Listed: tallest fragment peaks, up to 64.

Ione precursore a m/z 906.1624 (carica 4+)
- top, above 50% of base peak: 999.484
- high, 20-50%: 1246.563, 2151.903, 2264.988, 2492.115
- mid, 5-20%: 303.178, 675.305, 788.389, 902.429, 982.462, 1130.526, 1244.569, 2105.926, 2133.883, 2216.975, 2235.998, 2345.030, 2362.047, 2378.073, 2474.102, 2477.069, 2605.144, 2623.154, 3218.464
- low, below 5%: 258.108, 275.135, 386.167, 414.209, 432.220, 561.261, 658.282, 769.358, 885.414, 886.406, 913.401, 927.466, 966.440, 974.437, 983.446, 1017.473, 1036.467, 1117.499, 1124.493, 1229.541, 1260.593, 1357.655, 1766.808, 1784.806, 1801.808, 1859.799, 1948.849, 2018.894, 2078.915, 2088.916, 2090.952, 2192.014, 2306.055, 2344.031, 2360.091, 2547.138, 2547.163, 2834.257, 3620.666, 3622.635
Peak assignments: 303.18 is y2, 432.22 is y3, 561.26 is y4, 675.31 is y5, 788.39 is y6, 902.43 is y7, 999.48 is y8, 1130.53 is y9, 1244.57 is y10, 1357.66 is y11, 974.44 is y15²⁺, 2018.89 is y16, 2105.93 is y17, 1117.50 is y18²⁺, 2362.05 is y19, 2477.07 is y20, 2605.14 is y21, 258.11 is b3, 386.17 is b4, 1017.47 is b9, 1260.59 is b11, 2151.90 is b18, 2264.99 is b19, 2378.07 is b20, 2492.12 is b21, 1246.56 is b21²⁺, 2623.15 is b22, 2834.26 is b24, 414.21 is y3-H2O, 658.28 is y5-NH3, 982.46 is y8-NH3, 2088.92 is y17-NH3, 2216.98 is y18-NH3, 2344.03 is y19-H2O, 2345.03 is y19-NH3, 3218.46 is y26-H2O, 1766.81 is y29-H2O²⁺, 885.41 is b8-H2O, 886.41 is b8-NH3, 2133.88 is b18-H2O, 1124.49 is b19-NH3²⁺, 2474.10 is b21-H2O
Peptide matches:
1. ADAQQNKFNKDQQSAFYEILNMPNLNEEQR and a calcium ion in place of two protons (+37.947 Da), position not fixed by the fragments - 90%
Protein: Immunoglobulin G-binding protein A (spa, P38507) | Protein positions: 93-122 | Taxon: Staphylococcus aureus | Measured neutral mass: 3620.620 Da

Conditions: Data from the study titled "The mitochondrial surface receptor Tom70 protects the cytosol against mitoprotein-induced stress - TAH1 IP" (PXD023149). Sample: Saccharomyces cerevisiae. Experimental condition: material: cell lysate; extract: GFP-Trap immunoprecipitate. The peptides come from proteins digested with trypsin. What were the spectra measured on? Q Exactive HF. Charge deconvolution was applied to those fragments whose charge was readable.